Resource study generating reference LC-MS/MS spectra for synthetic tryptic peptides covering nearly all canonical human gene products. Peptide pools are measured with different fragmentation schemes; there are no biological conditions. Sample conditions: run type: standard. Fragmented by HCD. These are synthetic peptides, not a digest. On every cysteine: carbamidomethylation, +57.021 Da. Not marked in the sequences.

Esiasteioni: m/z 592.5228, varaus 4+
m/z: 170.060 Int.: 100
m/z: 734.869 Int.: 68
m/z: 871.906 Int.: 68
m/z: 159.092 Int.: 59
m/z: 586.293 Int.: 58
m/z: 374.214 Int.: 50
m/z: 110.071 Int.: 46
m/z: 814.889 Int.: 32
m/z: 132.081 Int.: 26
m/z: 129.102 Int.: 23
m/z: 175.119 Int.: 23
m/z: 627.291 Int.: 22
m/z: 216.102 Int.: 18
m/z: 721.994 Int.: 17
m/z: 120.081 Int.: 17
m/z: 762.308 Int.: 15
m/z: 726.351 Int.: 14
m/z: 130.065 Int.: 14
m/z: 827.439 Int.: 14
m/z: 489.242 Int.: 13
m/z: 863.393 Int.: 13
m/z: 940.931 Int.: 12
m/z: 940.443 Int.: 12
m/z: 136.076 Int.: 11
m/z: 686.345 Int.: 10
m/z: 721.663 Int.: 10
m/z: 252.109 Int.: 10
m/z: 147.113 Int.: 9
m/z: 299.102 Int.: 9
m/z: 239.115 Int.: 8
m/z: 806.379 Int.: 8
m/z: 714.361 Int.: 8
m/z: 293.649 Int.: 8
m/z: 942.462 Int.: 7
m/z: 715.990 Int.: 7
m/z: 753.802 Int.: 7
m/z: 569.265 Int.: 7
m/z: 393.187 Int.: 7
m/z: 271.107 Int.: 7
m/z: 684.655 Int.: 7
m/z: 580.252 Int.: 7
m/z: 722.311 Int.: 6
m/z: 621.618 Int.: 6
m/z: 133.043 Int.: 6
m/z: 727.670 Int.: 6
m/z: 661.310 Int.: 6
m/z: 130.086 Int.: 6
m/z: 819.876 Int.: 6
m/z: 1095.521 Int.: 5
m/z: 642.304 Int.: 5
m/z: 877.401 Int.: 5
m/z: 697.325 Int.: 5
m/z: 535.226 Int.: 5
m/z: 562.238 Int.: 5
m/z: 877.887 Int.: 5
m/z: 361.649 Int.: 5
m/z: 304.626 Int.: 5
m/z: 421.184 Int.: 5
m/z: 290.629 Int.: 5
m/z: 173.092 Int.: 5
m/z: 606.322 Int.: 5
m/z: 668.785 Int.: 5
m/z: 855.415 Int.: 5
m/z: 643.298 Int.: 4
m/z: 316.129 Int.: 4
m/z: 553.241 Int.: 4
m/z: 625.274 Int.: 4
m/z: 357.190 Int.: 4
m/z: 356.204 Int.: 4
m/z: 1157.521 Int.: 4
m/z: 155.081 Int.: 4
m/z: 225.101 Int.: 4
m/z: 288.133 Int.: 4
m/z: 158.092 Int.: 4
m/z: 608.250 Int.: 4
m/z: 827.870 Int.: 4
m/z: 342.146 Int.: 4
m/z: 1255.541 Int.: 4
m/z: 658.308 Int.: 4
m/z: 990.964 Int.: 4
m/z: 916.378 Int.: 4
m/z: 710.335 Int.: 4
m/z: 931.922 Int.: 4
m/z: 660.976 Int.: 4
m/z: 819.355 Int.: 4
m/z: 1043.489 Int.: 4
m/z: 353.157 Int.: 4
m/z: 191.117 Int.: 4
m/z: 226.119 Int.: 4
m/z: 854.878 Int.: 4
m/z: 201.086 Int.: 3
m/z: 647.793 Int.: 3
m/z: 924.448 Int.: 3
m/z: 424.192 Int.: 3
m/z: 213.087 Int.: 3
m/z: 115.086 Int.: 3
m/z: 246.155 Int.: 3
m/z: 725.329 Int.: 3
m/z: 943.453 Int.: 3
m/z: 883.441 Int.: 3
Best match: WEATHNCPCLRDLQPDQAR - confident, 99%
PTMs: only the fixed ones | Elemental formula: C98H151N33O32S2 | Calculated monoisotopic mass: 2366.0644 Da | Mass error: -1.0 ppm | Explained intensity: 61%
Ion assignments:
110.071,imm. H
133.043,imm. C(cam)
155.081,AT-18 internal
158.092,y1-17
159.092,imm. W
173.092,AT internal
175.119,y1
201.086,EA internal
213.087,PD internal
226.119,QP internal
239.115,TH internal
246.155,y2
252.109,HN internal
288.133,a2
293.649,y5^2
316.129,b2
353.157,THN internal
356.204,y3-18
357.190,y3-17
361.649,b6-17^2
374.214,y3
424.192,ATHN internal
489.242,y4
569.265,y5-17
586.293,y5
606.322,y10^2
625.274,b5
627.291,y15^3
642.304,PCLRD internal
660.976,y16^3
661.310,y16^3+i
684.655,y17^3
686.345,y11^2
697.325,y6-17
714.361,y6
726.351,y12-17^2
727.670,y18^3
734.869,y12^2
762.308,b12-17^2
806.379,y13-17^2
814.889,y13^2
827.439,y7
863.393,y14-17^2
871.906,y14^2
924.448,y8-18
931.922,y15-17^2
940.443,y15^2
942.462,y8
990.964,y16^2